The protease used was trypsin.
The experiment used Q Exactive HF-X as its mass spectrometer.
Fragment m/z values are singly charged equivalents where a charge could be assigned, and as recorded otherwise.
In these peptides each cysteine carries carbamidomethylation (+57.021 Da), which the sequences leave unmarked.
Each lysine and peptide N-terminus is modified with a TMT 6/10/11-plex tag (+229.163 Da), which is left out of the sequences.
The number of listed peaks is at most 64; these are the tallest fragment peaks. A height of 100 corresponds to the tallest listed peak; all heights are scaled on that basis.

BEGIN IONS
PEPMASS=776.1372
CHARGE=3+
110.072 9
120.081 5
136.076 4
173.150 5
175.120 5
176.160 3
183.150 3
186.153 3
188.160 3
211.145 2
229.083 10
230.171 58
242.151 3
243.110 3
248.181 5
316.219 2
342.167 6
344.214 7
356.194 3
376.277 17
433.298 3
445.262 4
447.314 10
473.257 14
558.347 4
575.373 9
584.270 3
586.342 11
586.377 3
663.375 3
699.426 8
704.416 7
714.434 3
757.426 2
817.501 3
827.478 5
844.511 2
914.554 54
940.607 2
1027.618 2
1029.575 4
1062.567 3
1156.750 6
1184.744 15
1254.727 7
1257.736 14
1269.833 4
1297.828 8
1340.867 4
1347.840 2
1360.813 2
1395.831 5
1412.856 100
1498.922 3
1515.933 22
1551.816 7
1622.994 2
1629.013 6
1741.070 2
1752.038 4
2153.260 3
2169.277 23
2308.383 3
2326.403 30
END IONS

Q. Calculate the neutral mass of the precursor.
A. Multiplying (m/z − 1.00728) by 3 gives a neutral mass of 2325.390 Da.

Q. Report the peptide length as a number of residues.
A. It has 14 residues.

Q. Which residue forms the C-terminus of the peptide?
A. The residue is lysine (K).

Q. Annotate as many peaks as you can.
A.
376.277 y1 +K
447.314 y2 +A
575.373 y3 +Q
704.416 y4 +E
817.501 y5 +L
914.554 y6 +P
1029.575 y7 +D
1741.070 y11
344.214 b1 +N
473.257 b2 +E
586.342 b3 +L
699.426 b4 +L
827.478 b5 +Q
1184.744 b6 +K
1297.828 b7 +L
1412.856 b8 +D
1622.994 b10 +PL
1752.038 b11 +E
1395.831 b8-NH3
316.219 a1
445.262 a2
558.347 a3
1156.750 a6
1269.833 a7
2326.403 p
183.150 PL-CO internal
211.145 PL internal
242.151 LQ internal
586.377 KLD internal
714.434 QKLD internal
230.171 cleaved tag

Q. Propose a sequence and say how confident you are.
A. NELLQKLDPLEQAK
P(correct): 99%
Also possible: nothing close